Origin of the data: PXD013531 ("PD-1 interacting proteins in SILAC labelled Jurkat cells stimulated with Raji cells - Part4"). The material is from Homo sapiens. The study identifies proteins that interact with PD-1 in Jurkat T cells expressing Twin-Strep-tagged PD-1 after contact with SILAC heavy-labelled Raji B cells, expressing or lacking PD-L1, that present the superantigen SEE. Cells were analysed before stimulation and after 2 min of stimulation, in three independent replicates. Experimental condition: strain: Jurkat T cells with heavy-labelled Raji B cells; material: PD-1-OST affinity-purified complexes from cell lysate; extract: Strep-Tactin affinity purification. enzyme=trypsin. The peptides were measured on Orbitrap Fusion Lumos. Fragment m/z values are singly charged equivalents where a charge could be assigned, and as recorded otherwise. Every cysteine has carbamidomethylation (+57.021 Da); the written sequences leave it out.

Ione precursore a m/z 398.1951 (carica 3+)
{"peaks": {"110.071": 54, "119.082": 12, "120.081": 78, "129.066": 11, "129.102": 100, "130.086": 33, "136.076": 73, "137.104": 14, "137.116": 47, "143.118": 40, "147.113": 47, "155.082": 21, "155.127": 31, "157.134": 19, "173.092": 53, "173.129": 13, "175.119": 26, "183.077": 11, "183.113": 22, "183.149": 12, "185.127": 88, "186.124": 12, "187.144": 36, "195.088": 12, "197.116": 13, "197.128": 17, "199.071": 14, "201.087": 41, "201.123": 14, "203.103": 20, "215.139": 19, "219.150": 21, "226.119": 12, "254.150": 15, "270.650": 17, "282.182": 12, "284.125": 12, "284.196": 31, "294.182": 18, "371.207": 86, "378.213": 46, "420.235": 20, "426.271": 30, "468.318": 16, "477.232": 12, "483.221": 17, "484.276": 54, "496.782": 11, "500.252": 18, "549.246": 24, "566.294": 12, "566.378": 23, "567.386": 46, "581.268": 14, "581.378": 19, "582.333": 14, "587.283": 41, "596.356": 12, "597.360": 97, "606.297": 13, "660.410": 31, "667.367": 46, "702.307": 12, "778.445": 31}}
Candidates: {"K[Label:13C(6)15N(2)]GPEADSEWR[Label:13C(6)15N(4)]": "99%"}
Monoisotopic mass: 1191.5639 Da | Precursor mass error: -0.4 ppm | Intensity explained: 16% | Protein: Eukaryotic translation initiation factor 3 subunit A (EIF3A, Q14152) | Protein's organism: Homo sapiens
Annotation: 185.127: y1, 371.207: y2, 420.235: b4, 483.221: y3-NH3, 500.252: y3, 587.283: y4, 606.297: b6, 702.307: y5